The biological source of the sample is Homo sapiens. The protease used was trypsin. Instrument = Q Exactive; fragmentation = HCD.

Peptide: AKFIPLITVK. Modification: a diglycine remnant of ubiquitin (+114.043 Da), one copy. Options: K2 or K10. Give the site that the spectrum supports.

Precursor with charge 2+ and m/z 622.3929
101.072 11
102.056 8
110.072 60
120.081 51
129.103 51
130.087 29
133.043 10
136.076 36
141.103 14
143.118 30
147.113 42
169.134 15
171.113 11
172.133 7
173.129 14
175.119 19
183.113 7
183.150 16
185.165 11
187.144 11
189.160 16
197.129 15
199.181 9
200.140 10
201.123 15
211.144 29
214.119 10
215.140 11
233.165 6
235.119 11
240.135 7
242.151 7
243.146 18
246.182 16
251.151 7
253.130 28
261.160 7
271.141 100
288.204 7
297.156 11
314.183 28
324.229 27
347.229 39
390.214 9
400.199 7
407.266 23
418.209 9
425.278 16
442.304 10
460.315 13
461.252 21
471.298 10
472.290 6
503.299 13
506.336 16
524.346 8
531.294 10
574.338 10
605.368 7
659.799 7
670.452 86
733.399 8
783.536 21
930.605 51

The fragment evidence, y1 at 147.113, y6 at 670.452 and y8 at 930.605, agrees with K2 but not with K10. With the modification at K2, the peptide reads AK[GG]FIPLITVK.

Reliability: 0.99
Fragment annotation:
* 120.081 = imm(F)
* 129.103 = y1-H2O
* 130.087 = y1-NH3
* 147.113 = y1
* 246.182 = y2
* 297.156 = b2-NH3
* 314.183 = b2
* 324.229 = int IPL
* 347.229 = y3
* 425.278 = int PLIT
* 442.304 = y4-H2O
* 460.315 = y4
* 461.252 = b3
* 471.298 = int FIPL
* 503.299 = int K[GG]FI
* 524.346 = int PLITV
* 574.338 = b4
* 670.452 = y6
* 783.536 = y7
* 930.605 = y8